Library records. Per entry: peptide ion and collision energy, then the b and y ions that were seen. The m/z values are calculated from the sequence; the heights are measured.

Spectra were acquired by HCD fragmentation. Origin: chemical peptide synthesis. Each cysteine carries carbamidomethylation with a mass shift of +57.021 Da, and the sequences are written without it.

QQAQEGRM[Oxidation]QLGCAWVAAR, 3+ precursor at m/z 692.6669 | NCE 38
<pre>
175.1190:4832 (y1)
246.1561:884 (y2)
257.1244:1306 (b2)
317.1932:2844 (y3)
328.1616:1609 (b3)
416.2616:3716 (y4)
473.2140:304 (b8++)
602.3409:4478 (y5)
673.3780:4250 (y6)
746.3690:1521 (y13++)
810.8903:839 (y14++)
833.4087:2534 (y7)
874.9196:708 (y15++)
890.4301:10000 (y8)
910.4382:1169 (y16++)
1003.5142:2375 (y9)
1131.5728:1163 (y10)
</pre>

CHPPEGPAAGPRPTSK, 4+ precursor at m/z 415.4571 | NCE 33
<pre>
147.1128:3635 (y1)
198.0784:959 (b3++)
234.1448:999 (y2)
298.0968:2886 (b2)
311.1261:2168 (b5++)
327.8541:1360 (y10+++)
339.6368:2123 (b6++)
371.7140:1092 (y7++)
388.1632:1362 (b7++)
395.1496:10000 (b3)
407.2325:2262 (y8++)
422.2263:3562 (y13+++)
423.6818:1917 (b8++)
432.2453:919 (y4)
442.7511:2111 (y9++)
459.2003:825 (b9++)
491.2774:3628 (y10++)
492.2024:587 (b4)
519.7881:6353 (y11++)
584.3094:2329 (y12++)
632.8359:2805 (y13++)
678.2664:2435 (b6)
685.3992:3069 (y6)
742.4206:5752 (y7)
813.4577:4924 (y8)
884.4948:2529 (y9)
1038.5691:1121 (y11)
</pre>

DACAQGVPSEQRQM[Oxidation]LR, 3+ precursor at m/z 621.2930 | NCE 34
<pre>
175.1190:2075 (y1)
187.0713:2573 (b2)
288.2030:243 (y2)
347.1020:5156 (b3)
418.1391:901 (b4)
424.2320:1126 (y6++)
435.2384:55 (y3)
488.7533:94 (y7++)
532.2693:432 (y8++)
546.1977:115 (b5)
563.2970:356 (y4)
580.7957:8540 (y9++)
603.2191:316 (b6)
630.3299:1162 (y10++)
658.8406:10000 (y11++)
722.8699:5850 (y12++)
758.3884:5913 (y13++)
838.4038:1204 (y14++)
1160.5841:64 (y9)
</pre>

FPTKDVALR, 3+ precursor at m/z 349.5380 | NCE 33
<pre>
175.1190:3943 (y1)
245.1284:413 (b2)
288.2030:2820 (y2)
295.1526:115 (b5++)
346.1761:187 (b3)
351.2189:1300 (y6++)
359.2401:4822 (y3)
401.7427:1516 (y7++)
450.2691:1549 (y8++)
458.3085:6035 (y4)
573.3355:10000 (y5)
589.2980:134 (b5)
701.4304:5420 (y6)
802.4781:6304 (y7)
</pre>

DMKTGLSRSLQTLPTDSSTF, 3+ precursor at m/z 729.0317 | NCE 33
<pre>
166.0863:10000 (y1)
247.0747:505 (b2)
267.1339:7759 (y2)
354.1660:397 (y3)
375.1697:520 (b3)
441.1980:110 (y4)
476.2173:1064 (b4)
533.2388:298 (b5)
545.2897:303 (b10++)
609.3190:1495 (b11++)
659.8428:3655 (b12++)
716.3848:4023 (b13++)
754.3254:1333 (y7)
764.9113:237 (b14++)
872.9485:1024 (b16++)
916.4645:558 (b17++)
1089.5721:339 (b10)
1217.6307:359 (b11)
</pre>

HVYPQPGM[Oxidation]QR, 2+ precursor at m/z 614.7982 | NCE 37
<pre>
175.1190:650 (y1)
237.1346:10000 (b2)
303.1775:409 (y2)
400.1979:2305 (b3)
415.2029:442 (y7++)
497.2507:140 (b4)
604.2872:2339 (y5)
625.3093:365 (b5)
732.3458:373 (y6)
829.3985:5156 (y7)
992.4619:3967 (y8)
1091.5303:884 (y9)
</pre>